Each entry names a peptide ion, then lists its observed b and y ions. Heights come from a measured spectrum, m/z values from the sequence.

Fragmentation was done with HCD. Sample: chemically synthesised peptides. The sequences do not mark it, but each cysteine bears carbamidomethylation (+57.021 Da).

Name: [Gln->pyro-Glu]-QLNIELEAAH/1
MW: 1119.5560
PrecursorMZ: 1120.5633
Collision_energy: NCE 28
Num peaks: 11
156.077 47 y1
227.114 35 y2
298.151 76 y3
339.166 56 b3
427.194 25 y4
452.250 74 b4
540.278 38 y5
581.293 100 b5
694.377 50 b6
823.420 38 b7
894.457 21 b8

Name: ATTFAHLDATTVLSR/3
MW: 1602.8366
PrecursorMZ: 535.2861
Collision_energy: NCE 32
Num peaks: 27
173.092 45 b2
175.119 33 y1
188.121 1 y3 2+
237.655 4 y4 2+
262.151 26 y2
288.179 3 y5 2+
338.703 2 y6 2+
371.698 2 b7 2+
375.235 89 y3
474.303 62 y4
492.245 5 b5
556.807 63 y10 2+
575.351 63 y5
592.325 30 y11 2+
665.859 35 y12 2+
676.399 22 y6
716.383 100 y13 2+
742.388 7 b7
747.436 23 y7
766.907 18 y14 2+
857.415 8 b8
862.463 48 y8
928.452 8 b9
975.547 34 y9
1029.500 2 b10
1112.606 10 y10
1183.643 4 y11

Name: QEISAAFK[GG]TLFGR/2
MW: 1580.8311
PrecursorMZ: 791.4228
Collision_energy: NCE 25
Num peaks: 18
175.119 16 y1
232.140 30 y2
258.108 37 b2
371.193 32 b3
379.209 32 y3
458.225 15 b4
492.293 21 y4
593.341 40 y5
662.872 23 y11 2+
747.367 11 b7
835.478 35 y6
982.547 86 y7
989.505 16 b8
1053.584 68 y8
1124.621 37 y9
1211.653 100 y10
1324.737 37 y11
1350.705 18 b11

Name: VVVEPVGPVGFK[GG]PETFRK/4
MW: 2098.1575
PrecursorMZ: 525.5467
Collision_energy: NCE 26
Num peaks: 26
147.113 1 y1
199.144 33 b2
298.213 5 b3
389.216 7 y6 2+
408.556 2 y9 3+
427.255 17 b4
492.937 30 y12 3+
510.285 6 y7 2+
524.308 19 b5
525.960 3 y13 3+
551.330 4 y4
558.310 100 y14 3+
583.819 8 y8 2+
612.330 74 y9 2+
623.376 7 b6
661.864 32 y10 2+
667.370 2 y17 3+
680.398 21 b7
710.391 34 y11 2+
738.902 82 y12 2+
777.425 26 y6
788.436 8 y13 2+
836.962 63 y14 2+
901.483 5 y15 2+
1019.563 2 y7
1223.653 1 y9

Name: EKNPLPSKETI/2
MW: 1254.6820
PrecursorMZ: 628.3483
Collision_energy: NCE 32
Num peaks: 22
132.102 6 y1
233.150 12 y2
258.145 16 b2
372.188 48 b3
394.232 1 y7 2+
442.758 2 y8 2+
469.241 2 b4
490.287 10 y4
499.779 1 y9 2+
512.277 2 b9 2+
562.801 2 b10 2+
563.827 3 y10 2+
577.319 6 y5
582.325 7 b5
674.372 100 y6
766.409 4 b7
787.456 8 y7
884.509 45 y8
894.504 2 b8
998.552 18 y9
1023.547 2 b9
1124.595 1 b10

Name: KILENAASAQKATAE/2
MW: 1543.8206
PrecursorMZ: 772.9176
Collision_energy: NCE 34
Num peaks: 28
148.060 76 y1
219.098 76 y2
242.186 65 b2
320.145 24 y3
355.270 53 b3
391.182 24 y4
484.313 35 b4
519.277 100 y5
577.830 12 b11 2+
598.356 12 b5
613.349 82 b12 2+
647.336 24 y6
663.872 53 b13 2+
669.393 47 b6
699.391 29 b14 2+
718.373 41 y7
740.430 53 b7
805.405 47 y8
827.462 41 b8
876.442 47 y9
898.499 53 b9
947.479 24 y10
1026.558 100 b10
1061.522 41 y11
1154.653 24 b11
1190.565 18 y12
1303.649 35 y13
1416.733 12 y14